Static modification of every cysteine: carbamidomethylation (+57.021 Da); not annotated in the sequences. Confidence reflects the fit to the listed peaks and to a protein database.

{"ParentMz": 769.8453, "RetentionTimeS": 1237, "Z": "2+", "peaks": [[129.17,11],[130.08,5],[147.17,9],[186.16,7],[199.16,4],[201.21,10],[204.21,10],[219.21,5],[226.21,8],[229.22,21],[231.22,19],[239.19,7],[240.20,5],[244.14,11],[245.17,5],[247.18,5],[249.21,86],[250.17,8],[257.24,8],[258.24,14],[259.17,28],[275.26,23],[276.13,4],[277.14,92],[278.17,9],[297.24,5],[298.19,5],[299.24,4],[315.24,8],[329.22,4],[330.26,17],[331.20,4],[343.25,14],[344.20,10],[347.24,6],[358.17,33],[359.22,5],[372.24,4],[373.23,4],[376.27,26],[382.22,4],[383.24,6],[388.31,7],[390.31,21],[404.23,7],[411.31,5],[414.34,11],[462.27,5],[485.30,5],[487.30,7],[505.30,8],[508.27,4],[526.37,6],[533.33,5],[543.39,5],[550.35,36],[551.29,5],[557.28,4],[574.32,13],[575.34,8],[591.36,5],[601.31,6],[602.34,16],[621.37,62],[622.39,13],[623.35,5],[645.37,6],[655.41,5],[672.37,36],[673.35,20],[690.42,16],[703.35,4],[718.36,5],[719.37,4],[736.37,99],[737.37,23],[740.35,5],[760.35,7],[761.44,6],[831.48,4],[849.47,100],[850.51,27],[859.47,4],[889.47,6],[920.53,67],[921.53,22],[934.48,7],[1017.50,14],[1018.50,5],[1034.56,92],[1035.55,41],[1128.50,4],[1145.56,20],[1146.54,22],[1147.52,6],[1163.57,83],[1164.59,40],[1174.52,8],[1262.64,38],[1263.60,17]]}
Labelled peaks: 129.17 is y1-H2O, 147.17 is y1, 249.21 is a2, 257.24 is y2-H2O, 258.24 is y2-NH3, 259.17 is b2-H2O, 275.26 is y2, 277.14 is b2, 358.17 is b3-H2O, 359.22 is b3-H2O+i, 372.24 is y3-H2O, 373.23 is y3-NH3, 376.27 is b3, 390.31 is y3, 487.30 is b4-H2O, 505.30 is b4, 533.33 is y4-NH3, 550.35 is y4, 551.29 is y4+i, 591.36 is a5, 601.31 is b5-H2O, 602.34 is b5-NH3, 621.37 is y5, 622.39 is y5+i, 672.37 is b6-H2O, 690.42 is b6, 718.36 is y6-H2O, 736.37 is y6, 737.37 is y6+i, 831.48 is y7-H2O, 849.47 is y7, 850.51 is y7+i, 920.53 is y8, 921.53 is y8+i, 1017.50 is y9-NH3, 1018.50 is y9-NH3+i, 1034.56 is y9, 1035.55 is y9+i, 1145.56 is y10-H2O, 1146.54 is y10-NH3, 1147.52 is y10-NH3+i, 1163.57 is y10, 1164.59 is y10+i, 1262.64 is y11, 1263.60 is y11+i
ID: EFVENALDACDQK
Posterior probability: 99%
Also possible: n/a
Calculated mass: 1537.6719 Da | Mass error: +2.7 ppm | Cleavages seen: 11 of 12 | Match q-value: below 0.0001

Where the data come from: The sample analysed here came from Nitrosopumilus maritimus SCM1. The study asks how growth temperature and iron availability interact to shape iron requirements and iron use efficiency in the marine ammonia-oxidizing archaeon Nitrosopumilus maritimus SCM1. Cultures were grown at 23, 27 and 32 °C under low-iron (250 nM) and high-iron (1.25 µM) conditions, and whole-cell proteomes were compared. Recorded for this sample: strain: SCM1; material: whole cells; medium: trace metal clean medium with 1 mM ammonia. Protease: trypsin. Measurements were performed with Orbitrap Fusion as the instrument. Expect fragment mass errors of up to 0.5 m/z.